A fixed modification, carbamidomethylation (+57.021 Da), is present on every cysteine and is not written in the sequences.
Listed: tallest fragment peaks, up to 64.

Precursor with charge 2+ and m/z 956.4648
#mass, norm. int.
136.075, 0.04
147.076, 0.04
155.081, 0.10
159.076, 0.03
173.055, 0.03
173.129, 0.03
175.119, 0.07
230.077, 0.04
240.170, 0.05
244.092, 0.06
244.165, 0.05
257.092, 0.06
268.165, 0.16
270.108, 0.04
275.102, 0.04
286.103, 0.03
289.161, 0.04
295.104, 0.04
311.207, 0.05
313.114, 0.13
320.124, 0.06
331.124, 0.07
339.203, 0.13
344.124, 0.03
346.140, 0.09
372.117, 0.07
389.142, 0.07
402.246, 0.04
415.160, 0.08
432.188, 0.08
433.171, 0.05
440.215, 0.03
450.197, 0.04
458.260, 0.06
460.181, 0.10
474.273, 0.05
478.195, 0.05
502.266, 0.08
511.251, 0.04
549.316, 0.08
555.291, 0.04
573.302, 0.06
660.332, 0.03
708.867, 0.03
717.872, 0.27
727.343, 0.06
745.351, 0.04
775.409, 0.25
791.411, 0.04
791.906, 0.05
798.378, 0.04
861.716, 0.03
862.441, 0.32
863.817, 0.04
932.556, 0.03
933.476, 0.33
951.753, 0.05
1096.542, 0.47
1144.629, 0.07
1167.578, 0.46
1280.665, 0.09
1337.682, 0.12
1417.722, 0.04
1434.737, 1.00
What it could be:
1. GDASFPGLAYASPEFLNR | near certain, 99%
Modified residues: none
Formula: C87H126N22O27
Theoretical neutral mass: 1910.9163 Da
Precursor mass error: -0.6 ppm
Explained intensity: 78%
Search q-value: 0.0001
From protein: Kinase, NEK (GL50803_0015411, A8BH24)
Residues: 182-199
Taxon: Giardia intestinalis
Precursor neutral mass: 1910.915 Da
Fragment assignments: 136.075 immonium Y, 155.081 int(PG), 159.076 int(AS), 173.055 b2, 175.119 y1, 244.092 b3, 268.165 int(PGL), 289.161 y2, 313.114 b4-H2O, 331.124 b4, 339.203 int(PGLA), 402.246 y3, 450.197 a5, 460.181 b5-H2O, 478.195 b5, 502.266 int(PGLAY), 549.316 y4, 573.302 int(PGLAYA), 660.332 y12-H2O^2, 708.867 y13-H2O^2, 717.872 y13^2, 727.343 b8-H2O, 745.351 b8, 775.409 y6, 791.411 y14^2, 791.906 y14^2 M+1, 798.378 b9-H2O, 862.441 y7, 933.476 y8, 1096.542 y9, 1167.578 y10, 1280.665 y11, 1337.682 y12, 1417.722 y13-NH3, 1434.737 y13

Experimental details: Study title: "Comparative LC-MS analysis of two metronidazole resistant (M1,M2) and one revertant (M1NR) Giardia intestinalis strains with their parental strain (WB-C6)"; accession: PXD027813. Organism of origin: Giardia lamblia ATCC 50803. Recorded for this sample: material: trophozoite cells; medium: TYI-S-33; strain: WB-C6; genotype: parental, metronidazole sensitive. Proteolytic enzyme: trypsin. Instrument: Q Exactive Plus (fragmentation by HCD).